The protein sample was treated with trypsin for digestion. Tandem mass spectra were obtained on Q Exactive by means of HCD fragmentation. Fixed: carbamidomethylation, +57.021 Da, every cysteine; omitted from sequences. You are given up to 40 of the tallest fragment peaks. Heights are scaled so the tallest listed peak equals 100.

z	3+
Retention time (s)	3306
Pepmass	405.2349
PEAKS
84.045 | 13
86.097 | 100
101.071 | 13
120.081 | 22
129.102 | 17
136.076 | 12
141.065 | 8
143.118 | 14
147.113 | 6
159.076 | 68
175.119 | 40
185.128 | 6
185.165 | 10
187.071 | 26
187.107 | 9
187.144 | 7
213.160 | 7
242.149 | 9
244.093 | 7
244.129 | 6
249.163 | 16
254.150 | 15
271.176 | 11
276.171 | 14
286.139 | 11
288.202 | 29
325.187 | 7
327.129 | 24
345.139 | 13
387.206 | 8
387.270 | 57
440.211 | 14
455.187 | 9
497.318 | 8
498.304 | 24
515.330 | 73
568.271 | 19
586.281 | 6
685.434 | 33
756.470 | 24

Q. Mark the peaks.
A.
175.119	y1
288.202	y2
387.270	y3
515.330	y4
685.434	y6
756.470	y7
187.071	b2
244.093	b3
345.139	b4
586.281	b7
271.176	y2-NH3
497.318	y4-H2O
498.304	y4-NH3
327.129	b4-H2O
440.211	b5-H2O
568.271	b7-H2O
159.076	a2
185.128	internal IA
185.165	internal VL-CO
213.160	internal VL
242.149	internal LQ
84.045	imm Q-NH3
86.097	imm L/I
101.071	imm Q

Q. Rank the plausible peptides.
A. DAGTIAGLQVLR (confidence 99%)

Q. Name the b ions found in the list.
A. b2, b3, b4 and b7.

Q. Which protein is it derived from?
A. Heat shock 70 kDa protein cognate 4 (PSYICH_LOCUS11085, A0A9P0D3D0), residues 161 to 172.

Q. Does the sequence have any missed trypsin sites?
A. No missed sites.

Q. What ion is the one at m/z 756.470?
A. Ion y7 is the peak at m/z 756.470: the last 7 residues (AGLQVLR), charge 1+.